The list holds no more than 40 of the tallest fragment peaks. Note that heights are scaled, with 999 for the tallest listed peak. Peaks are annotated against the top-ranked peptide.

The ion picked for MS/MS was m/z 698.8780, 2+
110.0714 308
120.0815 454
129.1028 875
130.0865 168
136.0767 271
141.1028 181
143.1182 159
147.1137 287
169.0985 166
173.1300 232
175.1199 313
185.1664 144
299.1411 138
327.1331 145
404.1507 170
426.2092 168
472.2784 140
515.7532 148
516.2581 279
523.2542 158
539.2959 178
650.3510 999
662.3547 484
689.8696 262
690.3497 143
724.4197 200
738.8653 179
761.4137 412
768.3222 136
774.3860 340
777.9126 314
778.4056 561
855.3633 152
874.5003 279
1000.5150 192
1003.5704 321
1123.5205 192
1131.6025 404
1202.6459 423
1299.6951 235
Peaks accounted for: y1 = 175.12 | b6 = 523.25 | y13++ = 650.35 | y6 = 662.35 | p-H2O++ = 689.87 | y7 = 761.41 | y8 = 874.50 | y11 = 1131.60 | y12 = 1202.65 | y13 = 1299.70
Match: PPAGAELVSVETAR
ID confidence: 99%
Formula: C60H101N17O21; Error: +4.0 ppm; Matched intensity: 35%; Cleavages seen: 7 of 13; Source protein: Coenzyme A biosynthesis bifunctional protein CoaBC (coaBC, A0A1M6BQP6); Precursor neutral mass: 1395.741 Da; Cleavage: one end was not made by the enzyme; Residues the ladder does not order: G4-E6, S9-A13

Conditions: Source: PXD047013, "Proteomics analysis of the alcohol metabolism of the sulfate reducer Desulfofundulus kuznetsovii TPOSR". The sample was taken from Desulfofundulus sp. TPOSR. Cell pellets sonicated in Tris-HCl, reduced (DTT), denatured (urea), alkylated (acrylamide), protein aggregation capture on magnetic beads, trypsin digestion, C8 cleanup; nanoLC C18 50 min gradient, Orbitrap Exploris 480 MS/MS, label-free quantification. Conditions of this sample: strain: TPOSR (DSM 110707); genome: GCF_011393055.1; material: cells; treatment: lactate (20 mM) as electron donor; time: mid-exponential phase. Enzyme: trypsin. Instrument and fragmentation method: Orbitrap Exploris 480, HCD.